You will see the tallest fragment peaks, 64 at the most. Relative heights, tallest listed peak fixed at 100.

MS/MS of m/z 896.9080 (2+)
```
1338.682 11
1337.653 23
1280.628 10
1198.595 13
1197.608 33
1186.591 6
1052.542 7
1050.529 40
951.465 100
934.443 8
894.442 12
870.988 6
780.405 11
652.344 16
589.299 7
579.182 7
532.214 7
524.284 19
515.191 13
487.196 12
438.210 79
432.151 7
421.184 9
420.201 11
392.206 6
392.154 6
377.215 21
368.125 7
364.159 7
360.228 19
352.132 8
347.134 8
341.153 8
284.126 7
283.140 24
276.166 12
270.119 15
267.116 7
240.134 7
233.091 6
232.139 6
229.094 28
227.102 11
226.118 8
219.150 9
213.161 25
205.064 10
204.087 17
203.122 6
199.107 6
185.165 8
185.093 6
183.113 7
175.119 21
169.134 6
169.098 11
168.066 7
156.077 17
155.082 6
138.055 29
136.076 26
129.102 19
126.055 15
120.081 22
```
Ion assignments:
175.119  y1
276.166  y2
377.215  y3
524.284  y4
652.344  y5
780.405  y6
894.442  y7
951.465  y8
1050.529  y9
1197.608  y10
229.094  b3
392.154  b4
934.443  y8-NH3
1337.653  y12-CH4SO
432.151  b5-NH3
532.214  b6-CH4SO
579.182  b6-NH3
205.064  internal-GM[+15.9949]
352.132  internal-GM[+15.9949]F
368.125  internal-YGM[+15.9949]
120.081  imm(F)
136.076  imm(Y)
Best hit: GGNYGM[+15.9949]FVGNQQFTTR - confident
Mods: oxidation on M6
Molecular formula: C77H113N23O25S
Error: +0.9 ppm
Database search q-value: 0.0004
Precursor neutral mass: 1791.801 Da
Peptide ends: one end was not made by the enzyme
Residues whose order the peaks leave open: G1-N3, G5-M6

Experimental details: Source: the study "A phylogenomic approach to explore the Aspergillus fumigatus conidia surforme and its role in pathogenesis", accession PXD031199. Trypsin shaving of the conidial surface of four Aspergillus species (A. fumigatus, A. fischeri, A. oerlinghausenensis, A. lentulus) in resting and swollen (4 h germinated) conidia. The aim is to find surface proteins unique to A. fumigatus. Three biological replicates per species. Sample conditions: material: conidial surface peptides (trypsin shaving); medium: potato dextrose agar. Proteins were proteolysed with trypsin. Acquired on Q Exactive HF.